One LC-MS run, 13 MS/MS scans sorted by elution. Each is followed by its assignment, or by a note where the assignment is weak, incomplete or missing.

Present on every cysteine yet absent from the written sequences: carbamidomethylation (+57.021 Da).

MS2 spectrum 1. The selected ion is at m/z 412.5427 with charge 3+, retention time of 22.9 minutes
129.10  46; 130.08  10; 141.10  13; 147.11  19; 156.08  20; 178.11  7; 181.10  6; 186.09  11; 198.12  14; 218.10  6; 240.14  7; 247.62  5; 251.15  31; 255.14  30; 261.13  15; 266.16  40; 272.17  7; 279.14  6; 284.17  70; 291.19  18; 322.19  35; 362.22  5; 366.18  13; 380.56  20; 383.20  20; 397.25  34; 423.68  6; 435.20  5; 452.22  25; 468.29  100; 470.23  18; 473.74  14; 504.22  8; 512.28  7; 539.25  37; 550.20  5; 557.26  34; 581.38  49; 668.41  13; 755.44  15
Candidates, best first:
1. S[+79.9663]KGQSSLALHK (confidence 99%)
Calculated monoisotopic mass: 1234.6071 Da
Explained intensity: 71%
Protein match: Ras-related protein Ral-B (RALB, P11234)
Order not fixed by the main ion series: S1-Q4
Identified fragments: 129.10 y1-H2O, 147.11 y1, 186.09 int. GQ, 198.12 b2-H3PO4, 251.15 int. LH, 255.14 b3-H3PO4, 266.16 y2-H2O, 284.17 y2, 291.19 y5++, 322.19 int. ALH, 383.20 b4-H3PO4, 397.25 y3, 468.29 y4, 470.23 b5-H3PO4, 550.20 b5-H2O, 557.26 b6-H3PO4, 581.38 y5, 668.41 y6, 755.44 y7

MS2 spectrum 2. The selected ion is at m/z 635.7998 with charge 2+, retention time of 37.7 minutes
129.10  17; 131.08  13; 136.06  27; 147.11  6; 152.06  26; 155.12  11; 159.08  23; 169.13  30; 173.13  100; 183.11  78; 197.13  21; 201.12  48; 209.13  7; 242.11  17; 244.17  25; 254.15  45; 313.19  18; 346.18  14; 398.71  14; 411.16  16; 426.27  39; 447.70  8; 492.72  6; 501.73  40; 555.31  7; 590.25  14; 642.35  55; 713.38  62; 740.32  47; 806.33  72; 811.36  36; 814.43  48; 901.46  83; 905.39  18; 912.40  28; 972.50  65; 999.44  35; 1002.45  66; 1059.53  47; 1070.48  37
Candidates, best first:
1. LSASTASELS[+79.9663]PK (confidence 99%)
Calculated monoisotopic mass: 1269.5854 Da
Explained intensity: 72%
Protein match: MAP7 domain-containing protein 1 (MAP7D1, Q3KQU3)
Order not fixed by the main ion series: L1-S2, S7-L9
Identified fragments: 129.10 y1-H2O, 131.08 int. SA-CO, 147.11 y1, 159.08 int. SA, 173.13 a2, 183.11 b2-H2O, 201.12 b2, 244.17 y2, 254.15 b3-H2O, 313.19 y3-H3PO4, 411.16 y3, 426.27 y4-H3PO4, 447.70 y8-H2O++, 555.31 y5-H3PO4, 642.35 y6-H3PO4, 713.38 y7-H3PO4, 740.32 y6, 811.36 y7, 814.43 y8-H3PO4, 901.46 y9-H3PO4, 912.40 y8, 972.50 y10-H3PO4, 999.44 y9, 1059.53 y11-H3PO4, 1070.48 y10

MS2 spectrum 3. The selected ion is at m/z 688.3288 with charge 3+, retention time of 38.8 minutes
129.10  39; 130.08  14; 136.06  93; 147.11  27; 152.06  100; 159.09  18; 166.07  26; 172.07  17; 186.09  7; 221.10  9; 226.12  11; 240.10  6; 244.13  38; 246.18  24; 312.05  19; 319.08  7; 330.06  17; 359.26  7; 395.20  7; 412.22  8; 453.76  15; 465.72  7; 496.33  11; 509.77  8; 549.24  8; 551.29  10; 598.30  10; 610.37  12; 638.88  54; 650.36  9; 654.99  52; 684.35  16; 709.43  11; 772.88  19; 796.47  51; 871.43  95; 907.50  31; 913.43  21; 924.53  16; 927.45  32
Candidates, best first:
1. KDS[+79.9663]VWGSGGGQQSVNHLVK (confidence 98%)
Calculated monoisotopic mass: 2061.9633 Da
Explained intensity: 40%
Protein match: Programmed cell death protein 4 (PDCD4, Q53EL6)
Order not fixed by the main ion series: K1-D2, S3-W5, G6-Q11
Identified fragments: 129.10 y1-H2O, 130.08 y1-NH3, 147.11 y1, 159.09 Imm-W, 172.07 int. GGG, 226.12 b2-H2O, 244.13 b2, 246.18 y2, 359.26 y3, 412.22 b4-H3PO4, 453.76 y8-H2O++, 496.33 y4, 598.30 b5-H3PO4, 610.37 y5, 684.35 y14++, 709.43 y6, 796.47 y7, 907.50 y8-NH3, 913.43 b10-H3PO4, 924.53 y8

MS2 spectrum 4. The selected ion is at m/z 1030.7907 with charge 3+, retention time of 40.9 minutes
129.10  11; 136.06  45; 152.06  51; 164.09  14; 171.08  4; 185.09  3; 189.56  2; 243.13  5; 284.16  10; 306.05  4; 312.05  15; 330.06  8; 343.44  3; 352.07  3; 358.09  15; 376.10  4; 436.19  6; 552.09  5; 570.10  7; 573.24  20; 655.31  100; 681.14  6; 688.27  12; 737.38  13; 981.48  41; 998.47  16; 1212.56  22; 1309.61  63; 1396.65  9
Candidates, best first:
1. STLESEKPGS[+79.9663]PEAAETSPPSNIIDHCEK (confidence 60%)
2. STLES[+79.9663]EKPGSPEAAETSPPSNIIDHCEK (confidence 10%)
3. ST[+79.9663]LESEKPGSPEAAETSPPSNIIDHCEK (confidence 10%)
4. S[+79.9663]TLESEKPGSPEAAETSPPSNIIDHCEK (confidence 5%)
5. another sequence or form (confidence 15%)
The peaks do not settle the modification site.
Protein match: Remodeling and spacing factor 1 (RSF1, Q96T23)
Identified fragments for the leading candidate: 129.10 y1-H2O, 171.08 b2-H2O, 185.09 int. SP, 243.13 int. LE, 284.16 b3-H2O, 436.19 y3, 573.24 y4, 655.31 y11++, 688.27 y5, 998.47 b10-H3PO4, 1212.56 y10, 1309.61 y11, 1396.65 y12

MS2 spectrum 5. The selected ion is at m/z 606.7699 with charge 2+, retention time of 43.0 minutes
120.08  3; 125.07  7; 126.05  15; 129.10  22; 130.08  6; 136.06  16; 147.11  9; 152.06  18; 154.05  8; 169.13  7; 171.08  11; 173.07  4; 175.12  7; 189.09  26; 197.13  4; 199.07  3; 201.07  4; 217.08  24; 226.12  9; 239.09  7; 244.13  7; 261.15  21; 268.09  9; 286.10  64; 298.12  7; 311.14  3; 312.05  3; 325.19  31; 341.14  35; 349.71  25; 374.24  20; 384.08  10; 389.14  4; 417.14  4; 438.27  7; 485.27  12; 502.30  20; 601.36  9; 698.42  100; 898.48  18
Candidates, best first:
1. SES[+79.9663]MPVQLNK (confidence 99%)
Calculated monoisotopic mass: 1211.5257 Da
Explained intensity: 72%
Protein match: TBC1 domain family member 5 (TBC1D5, Q92609)
Order not fixed by the main ion series: S1-E2
Identified fragments: 129.10 y1-H2O, 130.08 y1-NH3, 147.11 y1, 169.13 int. PV-CO, 189.09 a2, 197.13 int. PV, 199.07 b2-H2O, 217.08 b2, 244.13 y2-NH3, 261.15 y2, 286.10 b3-H3PO4, 325.19 int. PVQ, 349.71 y6++, 374.24 y3, 384.08 b3, 417.14 b4-H3PO4, 438.27 int. PVQL, 485.27 y4-NH3, 502.30 y4, 601.36 y5, 698.42 y6, 898.48 y8-H3PO4

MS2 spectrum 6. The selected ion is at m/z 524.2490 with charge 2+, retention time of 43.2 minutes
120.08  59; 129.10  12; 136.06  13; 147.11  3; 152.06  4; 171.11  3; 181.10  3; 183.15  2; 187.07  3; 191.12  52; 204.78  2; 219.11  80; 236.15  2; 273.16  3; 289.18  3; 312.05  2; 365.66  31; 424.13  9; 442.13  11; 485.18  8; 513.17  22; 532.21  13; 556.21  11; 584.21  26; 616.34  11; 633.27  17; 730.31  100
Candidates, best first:
1. FAVPTY[+79.9663]AAK (confidence 99%)
Calculated monoisotopic mass: 1046.4838 Da
Explained intensity: 88%
Protein match: Disintegrin and metalloproteinase domain-containing protein 9 (ADAM9, Q13443)
Order not fixed by the main ion series: F1-A2
Identified fragments: 120.08 Imm-F, 129.10 y1-H2O, 147.11 y1, 171.11 int. AV, 191.12 a2, 219.11 b2, 289.18 y3, 365.66 y6++, 424.13 int. PTY[+79.9663]-H2O, 442.13 int. PTY[+79.9663], 513.17 int. PTY[+79.9663]A, 532.21 y4, 584.21 int. PTY[+79.9663]AA, 633.27 y5, 730.31 y6

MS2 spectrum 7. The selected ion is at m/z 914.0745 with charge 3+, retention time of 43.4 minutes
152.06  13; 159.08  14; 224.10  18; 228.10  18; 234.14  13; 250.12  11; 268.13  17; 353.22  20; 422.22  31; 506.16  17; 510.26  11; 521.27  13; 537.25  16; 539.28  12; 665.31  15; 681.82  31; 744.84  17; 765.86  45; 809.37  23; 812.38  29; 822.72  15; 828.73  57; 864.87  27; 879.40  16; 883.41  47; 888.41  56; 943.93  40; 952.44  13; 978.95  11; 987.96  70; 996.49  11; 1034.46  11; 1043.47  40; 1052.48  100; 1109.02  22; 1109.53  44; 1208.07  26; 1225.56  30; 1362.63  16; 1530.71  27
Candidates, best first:
1. SAS[+79.9663]PTIEAQGTSPAHDNIAFQDSTSK (confidence 98%)
Calculated monoisotopic mass: 2739.2025 Da
Explained intensity: 78%
Protein match: Inositol 1,4,5-triphosphate receptor associated 2 (IRAG2, Q12912)
Order not fixed by the main ion series: S1-A2, P4-T5, G10-T11, P13-A14, D16-N17, S23-T24, S25-K26
Identified fragments: 159.08 b2, 228.10 b3-H3PO4, 234.14 y2, 422.22 y4, 506.16 b5-H2O, 537.25 y5, 539.28 b6-H3PO4, 665.31 y6, 681.82 y12++, 765.86 y14++, 809.37 y15++, 812.38 y7, 879.40 y17-H2O++, 883.41 y8, 888.41 y17++, 943.93 y18-NH3++, 952.44 y18++, 978.95 y19-H2O++, 987.96 y19++, 996.49 y9, 1043.47 y20-H2O++, 1052.48 y20++, 1109.02 y21++, 1109.53 y21++ iso1, 1208.07 y23++, 1225.56 y11, 1362.63 y12, 1530.71 y14

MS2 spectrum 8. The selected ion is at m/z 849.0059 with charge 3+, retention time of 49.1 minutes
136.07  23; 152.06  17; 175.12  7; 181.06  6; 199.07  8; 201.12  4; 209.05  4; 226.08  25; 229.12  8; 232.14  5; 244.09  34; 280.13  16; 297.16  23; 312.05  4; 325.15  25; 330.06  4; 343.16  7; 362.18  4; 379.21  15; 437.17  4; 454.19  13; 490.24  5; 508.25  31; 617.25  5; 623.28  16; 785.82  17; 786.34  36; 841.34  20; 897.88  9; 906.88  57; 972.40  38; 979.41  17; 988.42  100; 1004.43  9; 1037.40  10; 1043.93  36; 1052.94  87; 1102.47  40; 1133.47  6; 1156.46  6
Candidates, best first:
1. ENVEYIEREES[+79.9663]DGEYDEFGR (confidence 99%)
Calculated monoisotopic mass: 2543.9966 Da
Explained intensity: 74%
Protein match: Zinc finger Ran-binding domain-containing protein 2 (ZRANB2, O95218)
Order not fixed by the main ion series: E1-N2, Y5-D12, G13-E14
Identified fragments: 175.12 y1, 201.12 int. VE-CO, 226.08 b2-H2O, 229.12 int. VE, 232.14 y2, 244.09 b2, 325.15 b3-H2O, 343.16 b3, 362.18 y3-NH3, 379.21 y3, 454.19 b4-H2O, 490.24 y4-H2O, 508.25 y4, 617.25 b5-H2O, 623.28 y5, 785.82 y13-H3PO4++, 786.34 y6, 906.88 y15-H3PO4++, 972.40 y8, 988.42 y16-H3PO4++, 1037.40 y16++, 1052.94 y17-H3PO4++, 1102.47 y18-H3PO4++, 1156.46 y10-H3PO4

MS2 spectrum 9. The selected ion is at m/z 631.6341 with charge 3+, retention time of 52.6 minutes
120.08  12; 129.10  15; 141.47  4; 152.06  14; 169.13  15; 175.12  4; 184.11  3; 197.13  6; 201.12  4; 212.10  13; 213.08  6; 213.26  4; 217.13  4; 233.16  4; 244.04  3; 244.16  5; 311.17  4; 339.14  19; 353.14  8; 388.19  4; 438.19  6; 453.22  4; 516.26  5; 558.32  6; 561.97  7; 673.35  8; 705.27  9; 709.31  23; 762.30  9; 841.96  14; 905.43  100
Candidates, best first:
1. LGPNY[+79.9663]LHIPVNCPYR (confidence 90%)
Calculated monoisotopic mass: 1891.8804 Da
Explained intensity: 55%
Protein match: Catalase (CAT, P04040)
Order not fixed by the main ion series: L1-H7, P9-V10, N11-Y14
Identified fragments: 169.13 int. PV-CO, 175.12 y1, 184.11 int. PN-CO, 197.13 int. PV, 212.10 int. PN, 311.17 int. PVN, 438.19 b7++, 453.22 y7++, 705.27 int. PNY[+79.9663]LH, 709.31 y5, 905.43 y7

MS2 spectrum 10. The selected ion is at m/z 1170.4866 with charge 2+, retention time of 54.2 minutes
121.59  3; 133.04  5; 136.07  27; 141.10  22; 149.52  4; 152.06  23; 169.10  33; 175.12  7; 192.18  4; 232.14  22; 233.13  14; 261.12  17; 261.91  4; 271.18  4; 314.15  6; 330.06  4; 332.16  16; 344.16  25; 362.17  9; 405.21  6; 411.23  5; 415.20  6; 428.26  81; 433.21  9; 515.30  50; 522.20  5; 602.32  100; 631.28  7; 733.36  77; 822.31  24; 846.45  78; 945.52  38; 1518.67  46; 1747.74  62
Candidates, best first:
1. APYTCGGDSDQY[+79.9663]VLMSSPVGR (confidence 75%)
2. APYTCGGDS[+79.9663]DQYVLMSSPVGR (confidence 25%)
The peaks do not settle the modification site.
Protein match: Insulin receptor substrate 2 (IRS2, Q9Y4H2)
Identified fragments for the leading candidate: 133.04 Imm-C(cam), 141.10 a2, 169.10 b2, 175.12 y1, 232.14 y2, 233.13 int. PY-CO, 261.12 int. PY, 314.15 b3-H2O, 332.16 b3, 344.16 int. PYT-H2O, 362.17 int. PYT, 405.21 a4, 411.23 y4-NH3, 415.20 b4-H2O, 428.26 y4, 433.21 b4, 515.30 y5, 522.20 int. PYTC, 602.32 y6, 733.36 y7, 822.31 b8, 846.45 y8, 945.52 y9, 1518.67 y13, 1747.74 y16

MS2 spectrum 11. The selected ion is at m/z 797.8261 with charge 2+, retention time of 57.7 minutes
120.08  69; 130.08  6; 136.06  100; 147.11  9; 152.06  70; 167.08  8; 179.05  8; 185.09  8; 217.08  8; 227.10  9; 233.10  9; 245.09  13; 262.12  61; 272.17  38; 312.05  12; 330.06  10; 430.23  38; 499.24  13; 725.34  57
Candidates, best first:
1. FNFESFPES[+79.9663]PGEK (confidence 90%)
Calculated monoisotopic mass: 1593.6389 Da
Explained intensity: 52%
Protein match: Trafficking protein particle complex subunit 9 (TRAPPC9, Q96Q05)
Order not fixed by the main ion series: F1-N2, F3-S9, P10-E12
Identified fragments: 120.08 Imm-F, 130.08 y1-NH3, 147.11 y1, 217.08 int. ES, 227.10 int. PE, 245.09 b2-NH3, 262.12 b2, 430.23 y4, 499.24 y5-H3PO4, 725.34 y7-H3PO4

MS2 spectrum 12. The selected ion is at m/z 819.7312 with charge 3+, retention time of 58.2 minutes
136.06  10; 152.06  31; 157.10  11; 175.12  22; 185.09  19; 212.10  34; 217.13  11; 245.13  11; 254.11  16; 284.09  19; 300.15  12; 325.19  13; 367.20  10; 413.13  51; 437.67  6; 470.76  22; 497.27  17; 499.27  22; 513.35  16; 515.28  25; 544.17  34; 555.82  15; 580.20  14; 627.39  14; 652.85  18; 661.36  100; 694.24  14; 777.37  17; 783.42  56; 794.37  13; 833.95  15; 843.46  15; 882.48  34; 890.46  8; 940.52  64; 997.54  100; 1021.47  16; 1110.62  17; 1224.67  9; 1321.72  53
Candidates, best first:
1. SPS[+79.9663]LDNPTPFPNLGPSENPLKR (confidence 90%)
2. S[+79.9663]PSLDNPTPFPNLGPSENPLKR (confidence 10%)
The peaks do not settle the modification site.
Calculated monoisotopic mass: 2456.1737 Da
Explained intensity: 75%
Protein match: Interferon regulatory factor 3 (IRF3, Q14653)
Order not fixed by the main ion series: S1-P2, S3-D5, P9-F10, S16-E17, P19-K21
Identified fragments for the leading candidate: 157.10 a2, 175.12 y1, 185.09 b2, 212.10 int. NP, 217.13 int. PF-CO, 245.13 int. PF, 254.11 b3-H3PO4, 325.19 int. PNL, 367.20 b4-H3PO4, 470.76 y8++, 499.27 y9++, 513.35 y4, 555.82 y10++, 580.20 b5, 627.39 y5, 652.85 y12-NH3++, 661.36 y12++, 694.24 b6, 783.42 y14++, 794.37 b8-H3PO4, 833.95 y15++, 843.46 y7, 882.48 y16++, 940.52 y8, 997.54 y9, 1110.62 y10, 1224.67 y11, 1321.72 y12

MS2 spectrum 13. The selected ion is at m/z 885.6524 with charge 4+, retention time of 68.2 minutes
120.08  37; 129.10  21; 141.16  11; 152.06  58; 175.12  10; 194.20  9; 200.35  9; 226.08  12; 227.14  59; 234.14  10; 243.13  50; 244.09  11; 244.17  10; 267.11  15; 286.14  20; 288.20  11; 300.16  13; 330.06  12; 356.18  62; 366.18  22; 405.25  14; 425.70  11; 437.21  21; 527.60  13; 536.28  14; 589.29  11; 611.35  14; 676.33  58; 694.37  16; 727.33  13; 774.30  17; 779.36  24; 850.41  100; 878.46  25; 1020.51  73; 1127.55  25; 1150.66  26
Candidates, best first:
1. [+42.0106]-SHVAVENALGLDQQFAGLDLNSSDNQSGGS[+79.9663]TASK (confidence 50%)
2. [+42.0106]-SHVAVENALGLDQQFAGLDLNSSDNQSGGST[+79.9663]ASK (confidence 25%)
3. [+42.0106]-SHVAVENALGLDQQFAGLDLNSSDNQS[+79.9663]GGSTASK (confidence 5%)
4. another sequence or form (confidence 20%)
The peaks do not settle the modification site.
Protein match: ATP-dependent RNA helicase DDX3X (DDX3X, O00571)
Identified fragments for the leading candidate: 120.08 Imm-F, 129.10 y1-H2O, 226.08 int. EN-H2O, 234.14 y2, 244.09 int. EN, 267.11 b2, 286.14 int. GLD, 300.16 int. AVE, 366.18 b3, 425.70 b8++, 437.21 b4, 536.28 b5, 589.29 y7-H3PO4, 676.33 y8-H3PO4, 774.30 y8, 779.36 b7, 850.41 b8, 1020.51 b10

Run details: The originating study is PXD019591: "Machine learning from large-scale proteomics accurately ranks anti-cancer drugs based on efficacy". The origin of the sample is Homo sapiens. Experimental condition: material: cancer cell line. The digest was prepared with trypsin. The instrument was Q Exactive Plus.